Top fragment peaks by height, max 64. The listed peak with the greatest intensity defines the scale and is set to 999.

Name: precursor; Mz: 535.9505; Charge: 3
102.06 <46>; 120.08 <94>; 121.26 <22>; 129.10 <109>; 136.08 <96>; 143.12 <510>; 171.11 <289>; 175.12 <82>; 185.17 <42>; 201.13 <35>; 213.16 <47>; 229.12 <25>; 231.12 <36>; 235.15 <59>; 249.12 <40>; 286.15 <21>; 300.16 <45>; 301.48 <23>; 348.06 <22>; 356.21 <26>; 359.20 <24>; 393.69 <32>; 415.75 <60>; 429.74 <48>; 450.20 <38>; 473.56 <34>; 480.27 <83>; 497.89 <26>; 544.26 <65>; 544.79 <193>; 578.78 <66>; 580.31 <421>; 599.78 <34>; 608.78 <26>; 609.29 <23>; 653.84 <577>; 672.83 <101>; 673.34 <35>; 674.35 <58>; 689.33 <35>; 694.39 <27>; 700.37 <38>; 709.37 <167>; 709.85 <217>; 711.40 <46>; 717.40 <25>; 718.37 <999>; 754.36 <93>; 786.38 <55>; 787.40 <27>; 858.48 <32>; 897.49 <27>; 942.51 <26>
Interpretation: AVEFAEELGISRER (prob. 0.99)
PTMs: none | Chemical formula: C69H112N20O24 | Matched intensity: 73% | Bonds covered: 8 of 13 | Residues the ladder does not order: A1-V2, G9-E13
Fragment matches:
  102.06 immonium E
  120.08 immonium F
  143.12 a2
  171.11 b2
  175.12 y1
  201.13 int(IS)
  229.12 int(VE)
  300.16 b3
  359.20 y6++
  415.75 y7++
  480.27 y8++
  544.79 y9++
  580.31 y10++
  653.84 y11++
  700.37 y6-NH3
  709.37 y12-H2O++
  709.85 y12-NH3++
  717.40 y6
  718.37 y12++
  942.51 y8-NH3

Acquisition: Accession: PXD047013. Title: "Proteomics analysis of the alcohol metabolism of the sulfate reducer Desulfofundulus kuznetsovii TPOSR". The sample derives from Desulfofundulus sp. TPOSR. The sample: strain: TPOSR (DSM 110707); genome: GCF_011393055.1; material: cells; treatment: methanol (20 mM) as electron donor; time: mid-exponential phase. Protease for the digest: trypsin. Spectra were acquired by HCD fragmentation; the instrument was Orbitrap Exploris 480.